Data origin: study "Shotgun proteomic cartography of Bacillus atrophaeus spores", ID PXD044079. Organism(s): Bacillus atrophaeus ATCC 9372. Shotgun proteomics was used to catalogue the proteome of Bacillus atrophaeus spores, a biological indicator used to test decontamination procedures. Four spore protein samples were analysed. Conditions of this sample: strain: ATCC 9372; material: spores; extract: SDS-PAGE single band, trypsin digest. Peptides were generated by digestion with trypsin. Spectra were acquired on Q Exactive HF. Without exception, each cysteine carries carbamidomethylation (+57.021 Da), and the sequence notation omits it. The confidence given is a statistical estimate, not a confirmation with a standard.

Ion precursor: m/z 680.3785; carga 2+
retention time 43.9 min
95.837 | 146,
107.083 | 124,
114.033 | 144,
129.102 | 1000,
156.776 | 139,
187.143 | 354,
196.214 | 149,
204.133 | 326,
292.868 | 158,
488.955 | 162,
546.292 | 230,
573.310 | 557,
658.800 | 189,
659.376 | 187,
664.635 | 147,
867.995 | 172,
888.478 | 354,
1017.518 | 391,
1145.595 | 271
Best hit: TLKETQILNDGK
Certainty: almost certain
Modifications: none
Calculated monoisotopic mass: 1358.7405 Da
Bond coverage: 6 of 11
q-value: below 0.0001
Protein: Member of the processed secretome (BATR1942_16815, A0ABM5M2I9)
Protein positions: 85-96
Species: Bacillus atrophaeus
Order taken from the database: T1-L2, T5-Q6, L8-D10, G11-K12
Assignments: 129.102 -> y1-H2O | 187.143 -> a2 | 204.133 -> y2 | 546.292 -> y5 | 573.310 -> y10²⁺ | 659.376 -> y6 | 888.478 -> y8 | 1017.518 -> y9 | 1145.595 -> y10